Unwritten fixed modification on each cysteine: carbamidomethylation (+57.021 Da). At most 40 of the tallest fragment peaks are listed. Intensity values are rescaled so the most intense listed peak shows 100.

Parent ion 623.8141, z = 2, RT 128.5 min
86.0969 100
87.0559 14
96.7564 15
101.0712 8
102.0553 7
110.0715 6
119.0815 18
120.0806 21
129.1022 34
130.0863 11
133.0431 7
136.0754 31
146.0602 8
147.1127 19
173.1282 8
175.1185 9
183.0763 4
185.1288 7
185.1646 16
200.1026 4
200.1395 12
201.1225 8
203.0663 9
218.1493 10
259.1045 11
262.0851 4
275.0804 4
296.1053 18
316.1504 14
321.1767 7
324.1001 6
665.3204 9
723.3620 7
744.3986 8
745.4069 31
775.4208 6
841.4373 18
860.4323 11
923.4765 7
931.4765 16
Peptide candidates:
- SDIADPDVISSK [very high, 99%]
Chemical formula: C52H87N13O22
Intensity explained: 45%
Cleavages seen: 6 of 11
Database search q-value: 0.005
From protein: Importin N-terminal domain-containing protein (TRIADDRAFT_54185, B3RRC4)
Termini: one end was not made by the enzyme
Order not shown by the fragments: S1-D2, P6-I9
Assignments: 147.11 [y1]; 321.18 [y3]; 745.41 [y7]; 860.43 [y8]; 931.48 [y9]; 203.07 [b2]; 316.15 [b3]; 129.10 [y1-H2O]; 130.09 [y1-NH3]; 86.10 [imm. L/I]

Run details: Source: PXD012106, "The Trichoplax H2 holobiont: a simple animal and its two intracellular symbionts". In terms of species, the sample is from Trichoplax sp. H2. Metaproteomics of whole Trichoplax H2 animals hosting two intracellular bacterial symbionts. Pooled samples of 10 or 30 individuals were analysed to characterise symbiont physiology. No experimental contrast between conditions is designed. Cleavage enzyme: trypsin. The fragmentation method was HCD, and the measurements were made on Q Exactive.